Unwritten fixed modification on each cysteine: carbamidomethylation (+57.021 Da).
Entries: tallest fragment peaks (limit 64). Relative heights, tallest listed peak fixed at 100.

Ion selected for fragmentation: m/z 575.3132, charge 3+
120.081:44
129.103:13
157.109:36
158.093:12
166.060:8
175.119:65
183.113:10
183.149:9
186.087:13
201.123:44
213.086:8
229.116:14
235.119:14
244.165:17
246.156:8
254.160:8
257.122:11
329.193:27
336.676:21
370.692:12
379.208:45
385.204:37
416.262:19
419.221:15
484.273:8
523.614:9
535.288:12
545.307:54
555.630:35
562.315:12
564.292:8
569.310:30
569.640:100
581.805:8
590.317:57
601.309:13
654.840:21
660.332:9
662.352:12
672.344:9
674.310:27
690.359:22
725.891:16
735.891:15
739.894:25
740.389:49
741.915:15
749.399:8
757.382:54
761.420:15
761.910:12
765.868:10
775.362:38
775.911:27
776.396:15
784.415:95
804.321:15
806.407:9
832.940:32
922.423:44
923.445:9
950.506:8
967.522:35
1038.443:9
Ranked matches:
- RPFAERPLPDEAVAR (prob. 0.99)
Modified residues: none; Elemental formula: C76H122N24O22; Monoisotopic mass: 1722.9166 Da; Cleavages seen: 12 of 14; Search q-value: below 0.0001; Protein match: Nitroreductase domain-containing protein (FRAAL1586, Q0RQD4); Taxon: Frankia alni; Measured neutral mass: 1722.918 Da; Order taken from the database: A4-E5, P7-L8
Fragment matches:
120.081:44 "imm(F)"
129.103:13 "unassigned"
157.109:36 "y1-18"
158.093:12 "y1-17"
166.060:8 "unassigned"
175.119:65 "y1"
183.113:10 "unassigned"
183.149:9 "unassigned"
186.087:13 "unassigned"
201.123:44 "unassigned"
213.086:8 "int(PD)"
229.116:14 "unassigned"
235.119:14 "unassigned"
244.165:17 "unassigned"
246.156:8 "y2"
254.160:8 "b2"
257.122:11 "unassigned"
329.193:27 "unassigned"
336.676:21 "unassigned"
370.692:12 "b6-17^2+"
379.208:45 "b6^2+"
385.204:37 "unassigned"
416.262:19 "y4"
419.221:15 "b7-17^2+"
484.273:8 "b8^2+"
523.614:9 "unassigned"
535.288:12 "unassigned"
545.307:54 "y5"
555.630:35 "unassigned"
562.315:12 "y10^2+"
564.292:8 "unassigned"
569.310:30 "parent-18^3+"
569.640:100 "parent-17^3+"
581.805:8 "b10-17^2+"
590.317:57 "b10^2+"
601.309:13 "b5"
654.840:21 "b11^2+"
660.332:9 "y6"
662.352:12 "y12^2+"
672.344:9 "unassigned"
674.310:27 "unassigned"
690.359:22 "b12^2+"
725.891:16 "unassigned"
735.891:15 "y13^2+"
739.894:25 "b13^2+"
740.389:49 "b6-17"
741.915:15 "unassigned"
749.399:8 "unassigned"
757.382:54 "y7"
761.420:15 "unassigned"
761.910:12 "unassigned"
765.868:10 "unassigned"
775.362:38 "unassigned"
775.911:27 "unassigned"
776.396:15 "unassigned"
784.415:95 "y14^2+"
804.321:15 "unassigned"
806.407:9 "unassigned"
832.940:32 "unassigned"
922.423:44 "unassigned"
923.445:9 "unassigned"
950.506:8 "unassigned"
967.522:35 "y9"
1038.443:9 "unassigned"

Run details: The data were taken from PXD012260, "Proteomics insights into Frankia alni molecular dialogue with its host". The sample material stems from Frankia alni ACN14a. Recorded for this sample: strain: ACN14a. Digestion of the proteins employed trypsin. Mass spectrometer: Q Exactive.